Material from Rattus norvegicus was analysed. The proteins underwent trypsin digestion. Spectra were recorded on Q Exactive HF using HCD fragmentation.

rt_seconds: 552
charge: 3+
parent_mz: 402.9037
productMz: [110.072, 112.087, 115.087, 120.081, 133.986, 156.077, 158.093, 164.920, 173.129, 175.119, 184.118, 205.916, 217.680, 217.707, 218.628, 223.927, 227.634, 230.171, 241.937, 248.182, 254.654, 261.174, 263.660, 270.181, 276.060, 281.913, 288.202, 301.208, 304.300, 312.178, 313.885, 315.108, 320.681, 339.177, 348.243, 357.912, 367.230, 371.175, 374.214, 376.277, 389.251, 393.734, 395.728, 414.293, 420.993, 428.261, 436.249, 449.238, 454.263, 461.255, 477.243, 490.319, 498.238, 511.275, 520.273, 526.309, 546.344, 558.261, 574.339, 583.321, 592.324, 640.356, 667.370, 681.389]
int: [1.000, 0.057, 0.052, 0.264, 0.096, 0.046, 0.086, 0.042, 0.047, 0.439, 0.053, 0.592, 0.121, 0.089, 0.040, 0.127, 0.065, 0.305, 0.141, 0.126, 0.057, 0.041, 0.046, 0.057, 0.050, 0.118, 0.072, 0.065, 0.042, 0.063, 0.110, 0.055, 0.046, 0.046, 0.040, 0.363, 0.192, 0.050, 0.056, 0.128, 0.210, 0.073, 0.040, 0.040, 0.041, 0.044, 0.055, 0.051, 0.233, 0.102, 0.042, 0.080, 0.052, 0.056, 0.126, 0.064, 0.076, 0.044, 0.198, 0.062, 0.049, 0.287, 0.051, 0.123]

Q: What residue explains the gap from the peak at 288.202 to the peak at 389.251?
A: Between the peaks lies a gap of 101.049, matching threonine (T), for which the residue mass is 101.048.

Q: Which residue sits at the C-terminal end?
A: Arginine (R).

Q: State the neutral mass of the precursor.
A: 1205.689 Da, where the mass equals 3 times (m/z − 1.00728).

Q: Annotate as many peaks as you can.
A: 175.119 is y1 +R, 288.202 is y2 +L, 389.251 is y3 +T, 526.309 is y4 +H, 263.660 is y4++, 640.356 is y6 +GG, 320.681 is y6++, 367.230 is b1 +[+229.1629]-H, 184.118 is b1++, 454.263 is b2 +S, 227.634 is b2++, 681.389 is b5 +LGG, 158.093 is y1-NH3, 254.654 is y4-H2O++, 436.249 is b2-H2O, 218.628 is b2-H2O++, 110.072 is imm. H, 112.087 is imm. R-NH3, 230.171 is cleaved tag

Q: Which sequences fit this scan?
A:
- [+229.1629]-HSLGGHTLR (prob. 99%)